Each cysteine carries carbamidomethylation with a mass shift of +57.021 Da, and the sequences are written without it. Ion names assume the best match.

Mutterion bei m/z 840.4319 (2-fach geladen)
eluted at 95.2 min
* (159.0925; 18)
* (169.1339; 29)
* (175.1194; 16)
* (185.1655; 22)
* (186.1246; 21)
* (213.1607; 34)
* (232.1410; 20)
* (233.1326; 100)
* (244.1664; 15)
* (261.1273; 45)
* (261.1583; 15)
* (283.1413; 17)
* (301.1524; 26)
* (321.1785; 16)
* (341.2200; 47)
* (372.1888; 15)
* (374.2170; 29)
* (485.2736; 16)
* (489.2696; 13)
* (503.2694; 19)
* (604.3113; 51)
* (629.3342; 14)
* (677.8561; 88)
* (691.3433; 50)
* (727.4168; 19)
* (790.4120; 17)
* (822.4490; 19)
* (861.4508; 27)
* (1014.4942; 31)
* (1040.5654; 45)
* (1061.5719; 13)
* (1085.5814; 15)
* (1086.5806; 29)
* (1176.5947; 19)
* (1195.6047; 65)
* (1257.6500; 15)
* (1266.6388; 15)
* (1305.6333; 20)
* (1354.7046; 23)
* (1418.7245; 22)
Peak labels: 261.1583 is y2 +NK | 489.2696 is y4 +LD | 1195.6047 is y10 | 1266.6388 is y11 +A | 186.1246 is b2 +GK | 301.1524 is b3 +D | 485.2736 is b5 +LA | 283.1413 is b3-H2O
Hits: {"GKDLAPFESFVLDNK": 0.90}
Modified residues: none
Formula: C77H118N18O24
Precursor error: -4.4 ppm
Matched intensity: 17%
Bond coverage: 6 of 14
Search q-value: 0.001
Protein match: Arylphorin (733005, Q1HPP4)
Protein positions: 636-650
Order not fixed by the main ion series: G1-K2, P6-V11, L12-D13, N14-K15
Likely also present: M[Oxidation]ILEDSLAVSPWSSK/2 at m/z 839.92, with 261.1273 is b2 | 321.1785 is y3 | 604.3113 is y5 | 691.3433 is y6 | 790.4120 is y7 | 861.4508 is y8 | 1061.5719 is y10 | 1176.5947 is y11 | 1305.6333 is y12 | 1418.7245 is y13

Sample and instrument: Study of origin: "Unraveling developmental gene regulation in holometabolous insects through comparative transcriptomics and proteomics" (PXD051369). The analysed material came from Bombyx mori. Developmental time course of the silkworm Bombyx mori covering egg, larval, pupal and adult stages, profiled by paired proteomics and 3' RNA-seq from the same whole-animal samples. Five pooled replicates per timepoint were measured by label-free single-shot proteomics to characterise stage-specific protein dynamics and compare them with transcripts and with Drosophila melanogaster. Conditions of this sample: material: whole animal; time: pupa, day 3 post-pupation; stage: pupa. Cleavage enzyme: trypsin. The instrument in this experiment was Orbitrap Exploris 480; ions were fragmented by HCD.